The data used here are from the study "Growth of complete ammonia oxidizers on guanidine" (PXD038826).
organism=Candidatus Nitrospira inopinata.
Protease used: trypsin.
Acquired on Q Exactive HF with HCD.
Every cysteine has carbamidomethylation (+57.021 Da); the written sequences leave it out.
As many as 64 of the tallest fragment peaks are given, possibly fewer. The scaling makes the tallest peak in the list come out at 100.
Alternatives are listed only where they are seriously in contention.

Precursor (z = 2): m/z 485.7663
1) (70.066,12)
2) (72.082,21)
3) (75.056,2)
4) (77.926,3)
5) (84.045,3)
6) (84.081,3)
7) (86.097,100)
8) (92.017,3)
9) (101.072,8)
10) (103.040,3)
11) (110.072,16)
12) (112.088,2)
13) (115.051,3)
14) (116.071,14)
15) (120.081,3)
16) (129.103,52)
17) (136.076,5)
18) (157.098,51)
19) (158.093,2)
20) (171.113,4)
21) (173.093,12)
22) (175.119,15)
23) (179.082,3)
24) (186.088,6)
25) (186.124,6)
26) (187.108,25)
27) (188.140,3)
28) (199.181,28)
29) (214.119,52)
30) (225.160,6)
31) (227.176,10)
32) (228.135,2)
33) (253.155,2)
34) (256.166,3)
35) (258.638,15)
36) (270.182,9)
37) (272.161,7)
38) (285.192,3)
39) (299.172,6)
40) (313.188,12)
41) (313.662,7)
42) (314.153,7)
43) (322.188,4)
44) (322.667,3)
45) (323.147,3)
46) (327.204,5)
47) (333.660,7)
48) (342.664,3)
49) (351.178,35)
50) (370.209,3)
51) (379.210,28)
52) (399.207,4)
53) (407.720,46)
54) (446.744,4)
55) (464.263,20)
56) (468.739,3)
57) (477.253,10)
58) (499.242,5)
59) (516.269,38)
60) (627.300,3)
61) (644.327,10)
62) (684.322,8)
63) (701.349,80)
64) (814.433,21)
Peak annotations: 175.119 [y1 +R]; 322.188 [y2 +F]; 379.210 [y3 +G]; 516.269 [y4 +H]; 258.638 [y4(2+)]; 644.327 [y5 +Q]; 322.667 [y5(2+)]; 701.349 [y6 +G]; 351.178 [y6(2+)]; 814.433 [y7 +L]; 407.720 [y7(2+)]; 157.098 [b1 +(carb)-L]; 270.182 [b2 +L]; 327.204 [b3 +G]; 158.093 [y1-NH3]; 499.242 [y4-NH3]; 627.300 [y5-NH3]; 314.153 [y5-NH3(2+)]; 684.322 [y6-NH3]; 342.664 [y6-NH3(2+)]; 399.207 [y7-NH3(2+)]; 129.103 [a1]; 477.253 [p-NH3(2+)]; 171.113 [int(LG)]; 186.088 [int(GQ)]; 299.172 [int(LGQ)]; 323.147 [int(GQH)]; 84.045 [Q-NH3 immonium]; 86.097 [L/I immonium]; 101.072 [Q immonium]; 110.072 [H immonium]; 112.088 [R-NH3 immonium]; 120.081 [F immonium]
Suggested sequence: (carb)-LLGQHGFR
Estimated confidence: high
Not ruled out: none found
PTMs: carbamylation on the N-terminus
Chemical formula: C43H67N15O11
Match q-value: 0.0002
Protein: Multifunctional NAD(FAD)-dependent oxidoreductase/hodanese domain-/SirA-like redox domain/Peroxiredoxin domain-containing protein (NITINOP_0623, A0A0S4KR04)
Position in protein: 531-538